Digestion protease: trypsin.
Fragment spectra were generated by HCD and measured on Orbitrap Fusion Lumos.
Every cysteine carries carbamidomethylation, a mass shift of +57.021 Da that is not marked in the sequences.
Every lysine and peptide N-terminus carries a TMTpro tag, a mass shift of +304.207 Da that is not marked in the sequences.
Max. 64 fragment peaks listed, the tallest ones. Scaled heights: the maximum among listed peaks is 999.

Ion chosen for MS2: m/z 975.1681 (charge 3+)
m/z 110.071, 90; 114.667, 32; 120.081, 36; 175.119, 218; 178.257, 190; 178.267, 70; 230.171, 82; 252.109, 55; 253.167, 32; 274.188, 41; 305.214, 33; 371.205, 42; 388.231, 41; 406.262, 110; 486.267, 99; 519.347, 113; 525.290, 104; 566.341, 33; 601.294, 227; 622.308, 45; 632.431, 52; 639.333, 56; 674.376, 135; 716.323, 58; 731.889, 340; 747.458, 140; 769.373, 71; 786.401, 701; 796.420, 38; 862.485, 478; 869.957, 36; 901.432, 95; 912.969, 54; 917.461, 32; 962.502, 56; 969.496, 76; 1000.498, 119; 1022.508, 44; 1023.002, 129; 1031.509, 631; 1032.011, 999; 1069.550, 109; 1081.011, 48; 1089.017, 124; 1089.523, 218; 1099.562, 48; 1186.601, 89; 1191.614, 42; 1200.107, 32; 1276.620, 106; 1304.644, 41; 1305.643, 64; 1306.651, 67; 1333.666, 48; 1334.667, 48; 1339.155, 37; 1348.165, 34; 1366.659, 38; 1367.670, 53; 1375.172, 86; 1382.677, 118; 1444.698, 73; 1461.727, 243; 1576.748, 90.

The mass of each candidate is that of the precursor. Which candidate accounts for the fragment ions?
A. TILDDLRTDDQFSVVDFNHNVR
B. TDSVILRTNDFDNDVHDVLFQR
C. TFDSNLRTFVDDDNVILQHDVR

Which one? A, TILDDLRTDDQFSVVDFNHNVR.

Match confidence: 99%
Ion assignments: 110.071 immonium H | 120.081 immonium F | 175.119 y1 | 252.109 internal NH | 274.188 y2 | 305.214 cleaved tag | 371.205 y3-NH3 | 388.231 y3 | 406.262 b1 | 486.267 internal DLRT | 519.347 b2 | 525.290 y4 | 566.341 b7++ | 622.308 y5-NH3 | 632.431 b3 | 639.333 y5 | 674.376 b9++ | 731.889 b10++ | 747.458 b4 | 769.373 y6-NH3 | 786.401 y6 | 862.485 b5 | 901.432 y7 | 912.969 b13++ | 962.502 b14++ | 969.496 prec-NH3+++ | 1000.498 y8 | 1022.508 y17-H2O++ | 1023.002 y17-NH3++ | 1031.509 y17++ | 1032.011 y17++ isotope | 1069.550 b16++ | 1089.017 y18++ | 1089.523 y18++ isotope | 1099.562 y9 | 1186.601 y10 | 1200.107 b18++ | 1333.666 y11 | 1334.667 y11 isotope | 1444.698 y12-NH3 | 1461.727 y12 | 1576.748 y13